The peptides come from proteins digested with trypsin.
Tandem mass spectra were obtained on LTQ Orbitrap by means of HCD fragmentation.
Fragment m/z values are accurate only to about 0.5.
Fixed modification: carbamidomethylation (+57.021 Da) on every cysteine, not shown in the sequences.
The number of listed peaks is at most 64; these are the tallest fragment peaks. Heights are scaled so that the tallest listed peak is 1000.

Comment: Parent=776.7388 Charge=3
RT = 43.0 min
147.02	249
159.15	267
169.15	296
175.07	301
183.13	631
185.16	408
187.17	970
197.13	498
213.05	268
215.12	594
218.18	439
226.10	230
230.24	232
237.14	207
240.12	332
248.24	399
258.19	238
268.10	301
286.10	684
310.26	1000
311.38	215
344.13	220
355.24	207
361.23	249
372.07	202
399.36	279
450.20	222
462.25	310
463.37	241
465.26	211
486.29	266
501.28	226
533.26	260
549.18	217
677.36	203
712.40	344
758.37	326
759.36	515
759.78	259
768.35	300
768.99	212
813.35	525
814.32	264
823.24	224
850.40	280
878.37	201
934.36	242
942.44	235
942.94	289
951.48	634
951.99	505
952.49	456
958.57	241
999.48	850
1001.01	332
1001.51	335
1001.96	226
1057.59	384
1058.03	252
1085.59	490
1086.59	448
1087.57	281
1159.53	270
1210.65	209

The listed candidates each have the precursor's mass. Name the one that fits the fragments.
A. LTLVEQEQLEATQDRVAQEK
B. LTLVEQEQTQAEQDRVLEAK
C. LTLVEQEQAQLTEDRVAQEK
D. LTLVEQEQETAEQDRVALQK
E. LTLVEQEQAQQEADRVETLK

Chosen: B (LTLVEQEQTQAEQDRVLEAK). For the b and y ions, the match counts are 9 for A, 12 for B, 9 for C, 10 for D and 9 for E.

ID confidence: very strong
Peaks accounted for: y1 (147.02); a2 (187.17); b2-18 (197.13); b2 (215.12); y2 (218.18); a4 (399.36); y14^3 (549.18); y13^2 (758.37); b7 (813.35); b7 13C (814.32); y14^2 (823.24); y16-18^2 (942.44); y16^2 (951.48); y8 (958.57); y17^2 (1001.01); y18^2 (1057.59)